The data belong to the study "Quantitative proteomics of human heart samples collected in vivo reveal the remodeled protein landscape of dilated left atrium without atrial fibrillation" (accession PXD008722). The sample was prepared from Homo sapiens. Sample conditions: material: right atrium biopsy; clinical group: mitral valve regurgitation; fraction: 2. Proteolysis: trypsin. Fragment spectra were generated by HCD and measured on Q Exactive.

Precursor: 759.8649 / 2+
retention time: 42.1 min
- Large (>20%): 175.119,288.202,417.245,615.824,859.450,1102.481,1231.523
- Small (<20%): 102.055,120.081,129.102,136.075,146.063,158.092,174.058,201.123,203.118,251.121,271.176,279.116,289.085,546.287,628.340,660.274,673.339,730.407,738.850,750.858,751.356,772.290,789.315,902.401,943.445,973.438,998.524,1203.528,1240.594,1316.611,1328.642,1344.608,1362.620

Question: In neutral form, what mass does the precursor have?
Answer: 1517.715 Da [(m/z − 1.00728) × 2].

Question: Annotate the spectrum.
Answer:
| m/z | ion |
|---|---|
| 175.119 | y(1) +R |
| 288.202 | y(2) +L |
| 417.245 | y(3) +E |
| 546.287 | y(4) +E |
| 730.407 | y(6) +LA |
| 859.450 | y(7) +E |
| 615.824 | y(10)^2 +SQR |
| 673.339 | y(11)^2 +D |
| 174.058 | b(1) +(+42.01)-M |
| 289.085 | b(2) +D |
| 660.274 | b(5) +SQR |
| 789.315 | b(6) +E |
| 902.401 | b(7) +L |
| 973.438 | b(8) +A |
| 1102.481 | b(9) +E |
| 1231.523 | b(10) +E |
| 1344.608 | b(11) +L |
| 158.092 | y(1)-NH3 |
| 271.176 | y(2)-NH3 |
| 998.524 | y(8)-NH3 |
| 1328.642 | y(11)-NH3 |
| 772.290 | b(6)-NH3 |
| 146.063 | a(1) |
| 1203.528 | a(10) |
| 1316.611 | a(11) |
| 750.858 | precursor-H2O^2 |
| 751.356 | precursor-NH3^2 |
| 102.055 | Imm-E |

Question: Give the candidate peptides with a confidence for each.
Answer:
1) (+42.01)-MDSQRELAEELR [99%]

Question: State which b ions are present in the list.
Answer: b1, b2, b5, b6, b7, b8, b9, b10 and b11.